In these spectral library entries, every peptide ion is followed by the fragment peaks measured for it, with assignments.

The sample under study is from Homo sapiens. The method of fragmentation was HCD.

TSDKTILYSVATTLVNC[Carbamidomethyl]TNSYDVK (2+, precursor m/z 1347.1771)
129.10:64 y1-H2O
147.11:31 y1
215.14:22 int TI
226.12:27
244.13:42 int DK
246.18:25 y2
270.18:36
361.21:22 y3
366.13:19 int SYD
377.20:29
428.25:23 int TLVN
432.21:59 b4
478.25:74
489.19:21
497.23:47
510.28:48
515.24:61 b5-H2O
524.27:24 y4
533.25:100 b5
538.28:79
591.33:48
610.32:24
611.30:28 y5
628.33:83 b6-H2O
646.34:72 b6
673.34:30
701.34:53
704.42:24
725.34:33 y6
741.41:26 b7-H2O
759.42:65 b7
821.42:22
826.39:32 y7
833.46:20
848.41:46
874.94:24
922.48:34 b8
935.44:52
986.42:27 y8
995.51:26
1052.05:27
1083.45:20
1100.47:74 y9
1108.59:26 b10
1132.58:21
1199.54:37 y10
1247.61:27
1312.61:28 y11
1313.63:25
1329.71:19
1413.66:30 y12
1514.70:54 y13
1585.75:64 y14
1586.75:79 y14 M+1
1685.84:21
1758.96:33
1759.99:22
1771.84:78 y16
1772.85:96 y16 M+1
1846.03:20
1934.90:38 y17
1935.90:71 y17 M+1
1990.02:26
1994.11:19
Confidence: 99%

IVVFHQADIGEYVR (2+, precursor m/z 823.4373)
110.07:50 Imm-H
120.08:32 Imm-F
120.62:6
130.09:6
133.13:8
134.11:6
136.08:48 Imm-Y
151.14:9
155.09:5
159.09:16
173.13:8
175.12:23 y1
185.13:8
185.16:40 a2
201.12:6
213.16:88 b2
225.10:5
234.12:27
243.11:6
248.19:7
257.14:8 int FH-CO
262.12:20
266.12:17 int HQ
268.11:5
285.14:36 int FH
312.23:31 b3
374.21:8
375.20:27
384.21:7
413.19:8 int FHQ
437.25:19 y3
546.09:5
568.12:6
568.36:11 a5
576.77:7
594.29:59 y10(2+)
596.35:8 b5
603.32:19
623.31:17 y5
667.83:31 y11(2+)
717.36:25 y12(2+)
724.41:9 b6
736.40:67 y6
766.90:7 y13(2+)
813.42:7
815.41:8
816.44:11
851.42:25 y7
917.47:7
922.46:65 y8
1032.50:6 y9-H2O
1045.52:9
1050.52:100 y9
1053.50:6
1116.55:8
1160.56:30
1161.54:9
1187.58:61 y10
1216.56:6
1273.64:28
1334.65:37 y11
1386.70:7
1433.71:17 y12
1642.07:6
Confidence: 99%